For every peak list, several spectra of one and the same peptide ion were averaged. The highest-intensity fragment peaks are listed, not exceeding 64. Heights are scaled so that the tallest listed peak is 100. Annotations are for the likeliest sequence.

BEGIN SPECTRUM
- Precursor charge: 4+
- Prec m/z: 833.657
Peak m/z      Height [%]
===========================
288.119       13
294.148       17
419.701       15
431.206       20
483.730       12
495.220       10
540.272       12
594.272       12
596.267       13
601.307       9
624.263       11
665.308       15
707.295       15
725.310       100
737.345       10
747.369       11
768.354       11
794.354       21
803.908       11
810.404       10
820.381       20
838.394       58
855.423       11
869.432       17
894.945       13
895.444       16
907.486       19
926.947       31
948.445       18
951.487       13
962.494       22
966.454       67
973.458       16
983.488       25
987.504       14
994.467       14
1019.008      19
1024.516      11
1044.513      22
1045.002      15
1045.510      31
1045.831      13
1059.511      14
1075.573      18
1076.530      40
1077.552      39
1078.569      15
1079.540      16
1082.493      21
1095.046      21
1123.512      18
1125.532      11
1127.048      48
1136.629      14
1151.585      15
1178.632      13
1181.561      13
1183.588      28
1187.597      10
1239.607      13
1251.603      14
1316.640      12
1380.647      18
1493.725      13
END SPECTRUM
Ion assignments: {"288.119": "internal TDA", "294.148": "y2", "431.206": "y3", "495.220": "internal PPGAGD", "594.272": "y4", "596.267": "b7", "601.307": "y5-CH4SO", "665.308": "y5", "707.295": "b8-H2O", "725.310": "b8", "747.369": "y12^2", "794.354": "y6", "803.908": "y13^2", "810.404": "a9", "820.381": "b9-H2O", "838.394": "b9", "869.432": "y14^2", "894.945": "y15-CH4SO^2", "895.444": "y15-CH4SO^2 iso1", "926.947": "y15^2", "948.445": "b10-H2O", "951.487": "y16-CH4SO^2", "966.454": "b10", "983.488": "y16^2", "994.467": "y8", "1019.008": "y17^2", "1044.513": "y18-CH4SO^2", "1045.002": "y18-CH4SO^2 iso1", "1045.510": "y18-CH4SO^2 iso2", "1059.511": "y9-CH4SO", "1076.530": "y18^2", "1079.540": "b11", "1095.046": "y19-CH4SO^2", "1123.512": "y9", "1127.048": "y19^2", "1151.585": "y20-CH4SO^2", "1183.588": "y20^2", "1187.597": "y10-CH4SO", "1251.603": "y10", "1316.640": "y11-CH4SO", "1380.647": "y11", "1493.725": "y12"}
Best hit: TPPGAGDEIQLTDAIDMLIEKETVEAYHM(+15.99)K
Est. probability: 98%
Close rivals: -
PTMs: oxidation on M29
Formula: C144H231N35O51S2
Calculated mass: 3330.6000 Da
Share of listed intensity explained: 73%
Protein: UTP--glucose-1-phosphate uridylyltransferase (galU, P0AEP3)
Stretches of unproven order: T1-D7, T23-V24, M29-K30

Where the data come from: Sampled organism(s): Escherichia coli. Frag. method: HCD.